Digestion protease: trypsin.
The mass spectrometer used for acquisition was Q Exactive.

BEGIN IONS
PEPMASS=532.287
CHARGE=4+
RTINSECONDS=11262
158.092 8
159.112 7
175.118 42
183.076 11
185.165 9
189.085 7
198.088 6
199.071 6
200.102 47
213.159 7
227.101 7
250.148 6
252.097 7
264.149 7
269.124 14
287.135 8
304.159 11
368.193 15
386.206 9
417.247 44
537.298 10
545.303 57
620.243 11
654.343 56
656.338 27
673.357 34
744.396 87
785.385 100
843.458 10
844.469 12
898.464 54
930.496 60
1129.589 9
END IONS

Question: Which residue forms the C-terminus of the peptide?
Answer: Arginine (R).

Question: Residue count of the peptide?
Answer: The peptide has 19 residues.

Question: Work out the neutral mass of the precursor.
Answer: Subtract 1.00728 from the m/z and multiply the result by 4: 2125.119 Da.

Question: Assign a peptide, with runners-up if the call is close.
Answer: KPELDAMLVAQSVAQQLER [confident, 99%]

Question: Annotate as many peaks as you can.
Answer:
158.09: y1-NH3
175.12: y1
185.17: int LV-CO
200.10: int AQ
213.16: int LV
227.10: int PE
264.15: y4-H2O²⁺
287.14: y2-NH3
304.16: y2
417.25: y3
545.30: y4
654.34: b6
656.34: y5-NH3
673.36: y5
744.40: y6
785.39: b7
843.46: y7
898.46: b8
930.50: y8
1129.59: y10

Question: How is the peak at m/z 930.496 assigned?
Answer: The signal at m/z 930.496 corresponds to y8, namely the last 8 residues (SVAQQLER), charge 1+.

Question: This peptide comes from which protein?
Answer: Small ribosomal subunit protein uS3 (rpsC, Q9HWE1), residues 108 to 126.